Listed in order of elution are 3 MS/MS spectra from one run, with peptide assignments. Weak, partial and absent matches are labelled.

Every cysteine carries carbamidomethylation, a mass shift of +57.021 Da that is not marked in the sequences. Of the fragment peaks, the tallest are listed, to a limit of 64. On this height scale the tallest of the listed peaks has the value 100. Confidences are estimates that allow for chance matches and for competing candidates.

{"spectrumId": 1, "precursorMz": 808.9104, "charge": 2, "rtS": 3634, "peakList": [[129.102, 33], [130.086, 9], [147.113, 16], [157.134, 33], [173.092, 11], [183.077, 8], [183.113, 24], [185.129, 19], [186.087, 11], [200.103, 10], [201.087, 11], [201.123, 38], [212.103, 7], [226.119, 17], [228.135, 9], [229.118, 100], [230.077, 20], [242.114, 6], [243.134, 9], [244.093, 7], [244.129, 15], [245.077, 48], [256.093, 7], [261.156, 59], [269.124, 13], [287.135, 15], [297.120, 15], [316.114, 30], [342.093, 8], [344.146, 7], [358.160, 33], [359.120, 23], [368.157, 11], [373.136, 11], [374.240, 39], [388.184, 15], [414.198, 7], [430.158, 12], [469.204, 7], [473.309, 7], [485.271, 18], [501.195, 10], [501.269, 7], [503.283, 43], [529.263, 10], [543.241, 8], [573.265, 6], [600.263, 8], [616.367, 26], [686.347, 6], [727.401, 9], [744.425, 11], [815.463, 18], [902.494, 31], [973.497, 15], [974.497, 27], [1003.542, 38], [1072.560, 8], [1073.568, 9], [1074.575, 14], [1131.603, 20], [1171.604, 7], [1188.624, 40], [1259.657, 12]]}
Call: none found

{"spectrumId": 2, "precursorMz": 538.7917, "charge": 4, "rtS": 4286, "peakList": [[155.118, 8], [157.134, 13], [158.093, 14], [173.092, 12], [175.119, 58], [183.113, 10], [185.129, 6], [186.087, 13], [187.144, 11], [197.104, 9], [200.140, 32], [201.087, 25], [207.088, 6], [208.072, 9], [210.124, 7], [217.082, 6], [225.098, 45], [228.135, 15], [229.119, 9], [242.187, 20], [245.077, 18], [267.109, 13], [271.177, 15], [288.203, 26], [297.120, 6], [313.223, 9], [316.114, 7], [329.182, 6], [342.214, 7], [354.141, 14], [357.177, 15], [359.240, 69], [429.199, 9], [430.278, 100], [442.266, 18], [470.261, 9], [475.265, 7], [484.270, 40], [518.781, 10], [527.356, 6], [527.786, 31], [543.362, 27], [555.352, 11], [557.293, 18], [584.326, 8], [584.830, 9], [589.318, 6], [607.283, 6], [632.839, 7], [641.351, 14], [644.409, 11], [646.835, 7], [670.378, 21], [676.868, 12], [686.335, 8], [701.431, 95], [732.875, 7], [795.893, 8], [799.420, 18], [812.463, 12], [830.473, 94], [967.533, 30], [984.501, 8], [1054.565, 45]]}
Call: AKLDELEAALHQSKEELAR with an M+1 precursor, probability 98%
Fragment ions:
y1	175.119
y3	359.240
y11^2+	641.351
y12^2+	676.868
b2	200.140
b3	313.223
b5	557.293
b6	670.378
b7	799.420
y1-NH3	158.093
y3-NH3	342.214
y11-NH3^2+	632.839
y13-NH3^2+	732.875
b2-NH3	183.113

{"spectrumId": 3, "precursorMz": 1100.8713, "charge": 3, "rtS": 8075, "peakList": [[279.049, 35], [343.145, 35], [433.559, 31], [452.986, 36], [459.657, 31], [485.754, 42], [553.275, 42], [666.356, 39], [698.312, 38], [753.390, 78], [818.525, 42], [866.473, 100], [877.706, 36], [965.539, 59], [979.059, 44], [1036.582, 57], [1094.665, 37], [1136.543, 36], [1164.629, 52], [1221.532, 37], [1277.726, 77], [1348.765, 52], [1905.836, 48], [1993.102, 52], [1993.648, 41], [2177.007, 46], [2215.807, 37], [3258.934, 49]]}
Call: MTQIM[+15.9949]FETFNMPAMYVAIQAVLSLYASGR with an M+1 precursor, probability 35% / MTQIMFETFNMPAM[+15.9949]YVAIQAVLSLYASGR with an M+1 precursor, probability 30% / MTQIMFETFNM[+15.9949]PAMYVAIQAVLSLYASGR with an M+1 precursor, probability 25% / none of these, probability 10%
Fragment ions, assuming the first:
y5	553.275
y6	666.356
y7	753.390
y8	866.473
y9	965.539
y10	1036.582
y11	1164.629
y12	1277.726
y13	1348.765
b3-H2O	343.145

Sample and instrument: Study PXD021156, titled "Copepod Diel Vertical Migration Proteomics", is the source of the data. Experimental condition: organism: Pleuromamma xiphias; material: whole body (single copepod); setting: open ocean, subtropical Atlantic, plankton tow. The sample was digested using trypsin. Precursors were fragmented using HCD; instrument: Q Exactive.